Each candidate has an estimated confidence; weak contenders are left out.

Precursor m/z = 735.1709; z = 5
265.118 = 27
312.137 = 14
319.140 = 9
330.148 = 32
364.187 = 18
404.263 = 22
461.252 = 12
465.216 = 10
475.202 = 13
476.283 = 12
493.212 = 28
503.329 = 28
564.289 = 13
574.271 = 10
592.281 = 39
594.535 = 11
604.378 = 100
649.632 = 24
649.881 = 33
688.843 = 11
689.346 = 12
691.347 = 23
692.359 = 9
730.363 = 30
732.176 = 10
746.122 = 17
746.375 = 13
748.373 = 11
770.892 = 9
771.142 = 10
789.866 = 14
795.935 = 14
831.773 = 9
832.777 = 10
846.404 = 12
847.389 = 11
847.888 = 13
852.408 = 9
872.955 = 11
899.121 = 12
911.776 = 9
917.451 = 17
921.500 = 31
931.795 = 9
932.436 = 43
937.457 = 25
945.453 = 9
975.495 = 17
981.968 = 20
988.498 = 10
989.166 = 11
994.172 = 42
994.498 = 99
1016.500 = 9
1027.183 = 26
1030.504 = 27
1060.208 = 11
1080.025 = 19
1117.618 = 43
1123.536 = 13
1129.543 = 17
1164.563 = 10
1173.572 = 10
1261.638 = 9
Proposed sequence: PMTYVVGIDSDGWVRDVTQRYDPVWMTVTRK as its M+1 isotope
Conf.: high, 90%
Monoisotopic mass: 3669.8072 Da
Bonds covered: 14 of 30
Organism: Homo sapiens
Neutral mass: 3670.818 Da (M+1 peak)
What each peak is: 604.378: y5, 994.498: y25+++ isotope, 1117.618: y9, 994.172: y25+++, 592.281: b5, 330.148: b3, 921.500: y7, 730.363: b7-H2O, 503.329: y4, 493.212: b4, 265.118: internal TY, 1027.183: y26+++, 937.457: y23+++, 691.347: b6, 404.263: y3, 364.187: internal TYV, 917.451: b24+++, 1129.543: b20-H2O++, 312.137: b3-H2O, 475.202: b4-H2O, 1123.536: b29+++, 564.289: a5, 689.346: y11-H2O++, 899.121: y22+++, 461.252: y7++, 1060.208: y27+++, 748.373: b7, 465.216: a4, 574.271: b5-H2O, 831.773: y20+++

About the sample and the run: The sample was sourced from Homo sapiens. Conditions of this sample: strain: U2OS; treatment: hydroxyurea; time: 24 h; extract: His10-SUMO-2 conjugate purification (denaturing). Digested with trypsin. Tandem mass spectra were obtained by HCD.